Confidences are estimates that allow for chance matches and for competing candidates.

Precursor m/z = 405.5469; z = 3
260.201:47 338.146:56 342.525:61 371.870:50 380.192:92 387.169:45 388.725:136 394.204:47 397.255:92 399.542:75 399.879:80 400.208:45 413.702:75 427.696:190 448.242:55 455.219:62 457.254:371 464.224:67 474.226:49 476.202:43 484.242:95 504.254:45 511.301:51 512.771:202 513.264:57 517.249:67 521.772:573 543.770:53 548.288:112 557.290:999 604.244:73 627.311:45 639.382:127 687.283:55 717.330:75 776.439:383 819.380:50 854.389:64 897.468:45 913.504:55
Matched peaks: 260.20 y2, 397.26 y3, 639.38 y5, 776.44 y6, 388.73 y6 2+, 913.50 y7, 457.25 y7 2+, 521.77 y8 2+, 557.29 y9 2+, 448.24 y7-H2O 2+, 512.77 y8-H2O 2+, 513.26 y8-NH3 2+, 548.29 y9-H2O 2+, 687.28 b6-H2O, 399.54 prec-H2O 3+, 399.88 prec-NH3 3+, 338.15 int(AEH), 380.19 int(HEI), 517.25 int(HHEI)
Proposed peptides: {"TAEHHEIHLK": 0.99}
Modified residues: none | Molecular formula: C53H83N17O16 | Calculated monoisotopic mass: 1213.6204 Da | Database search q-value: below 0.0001 | Stretches of unproven order: E6-I7, L9-K10

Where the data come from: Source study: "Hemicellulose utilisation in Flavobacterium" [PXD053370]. Biological source: Flavobacterium sp. F52. Conditions of this sample: strain: DSM2064 (UW101); material: whole cells; medium: minimal A medium with xyloglucan. Digestion was done with trypsin. Analysis was carried out on Orbitrap Fusion.